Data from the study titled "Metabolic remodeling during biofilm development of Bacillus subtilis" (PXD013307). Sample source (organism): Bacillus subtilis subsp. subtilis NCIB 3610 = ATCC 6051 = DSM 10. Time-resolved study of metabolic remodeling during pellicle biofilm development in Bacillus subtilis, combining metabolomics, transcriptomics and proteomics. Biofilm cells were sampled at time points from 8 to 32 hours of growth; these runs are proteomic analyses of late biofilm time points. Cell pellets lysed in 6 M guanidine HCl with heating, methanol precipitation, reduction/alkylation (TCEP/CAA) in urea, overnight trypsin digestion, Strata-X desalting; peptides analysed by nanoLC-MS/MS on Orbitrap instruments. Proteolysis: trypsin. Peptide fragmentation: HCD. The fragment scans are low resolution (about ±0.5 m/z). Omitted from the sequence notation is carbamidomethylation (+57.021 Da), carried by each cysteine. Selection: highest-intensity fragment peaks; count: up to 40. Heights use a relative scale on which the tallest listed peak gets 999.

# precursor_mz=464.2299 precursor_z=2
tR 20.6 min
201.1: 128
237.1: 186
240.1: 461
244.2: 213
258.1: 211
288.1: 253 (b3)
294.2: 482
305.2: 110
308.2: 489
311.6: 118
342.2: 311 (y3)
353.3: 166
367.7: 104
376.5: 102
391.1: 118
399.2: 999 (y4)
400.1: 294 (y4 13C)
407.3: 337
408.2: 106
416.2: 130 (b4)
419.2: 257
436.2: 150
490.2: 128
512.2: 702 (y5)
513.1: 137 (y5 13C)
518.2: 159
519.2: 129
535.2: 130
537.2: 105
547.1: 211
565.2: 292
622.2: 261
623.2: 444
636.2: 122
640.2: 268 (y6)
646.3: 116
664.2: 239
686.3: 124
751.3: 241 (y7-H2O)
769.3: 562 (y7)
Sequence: SAEQLGHVS, 99%
Modifications: none | Calculated mass: 926.4458 Da | Mass error: -0.6 ppm | Cleavages seen: 5 of 8 | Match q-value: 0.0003 | Protein match: Lichenan-specific phosphotransferase enzyme IIB component (licB, P46318) | Location: 94-102 | Observed mass: 926.445 Da